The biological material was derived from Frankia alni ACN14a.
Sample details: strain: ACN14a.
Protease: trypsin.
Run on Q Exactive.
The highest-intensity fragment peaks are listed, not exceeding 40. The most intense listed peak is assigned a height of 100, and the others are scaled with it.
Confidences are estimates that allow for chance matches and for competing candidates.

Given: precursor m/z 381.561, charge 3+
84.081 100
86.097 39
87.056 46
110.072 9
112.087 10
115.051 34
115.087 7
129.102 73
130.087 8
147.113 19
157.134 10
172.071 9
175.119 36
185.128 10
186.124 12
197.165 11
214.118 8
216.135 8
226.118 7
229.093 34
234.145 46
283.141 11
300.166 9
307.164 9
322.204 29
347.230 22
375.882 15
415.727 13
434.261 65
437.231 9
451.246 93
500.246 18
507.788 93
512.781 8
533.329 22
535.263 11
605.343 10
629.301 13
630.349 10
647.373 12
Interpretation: KLAALGERER
Assignment confidence: 90%
Modified residues: none | Formula: C48H87N17O15 | Theoretical neutral mass: 1141.6568 Da | Bonds covered: 4 of 9 | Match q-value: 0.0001 | From protein: Two-component system response regulator (FRAAL3783, Q0RJ86) | Protein's organism: Frankia alni
Fragment ions:
- imm. K-NH3, 84.081
- imm. L/I, 86.097
- imm. R-NH3, 112.087
- y1, 175.119
- prec-NH3^3, 375.882
- y7^2, 415.727
- y8^2, 451.246
- y9^2, 507.788
- y5-NH3, 629.301
Probable second peptide in the scan: GGNVSLSK (2+), giving b2 115.051, y1 147.113, b3 229.093, y2 234.145, y3 347.230, y4 434.261, y5 533.329, y6 647.373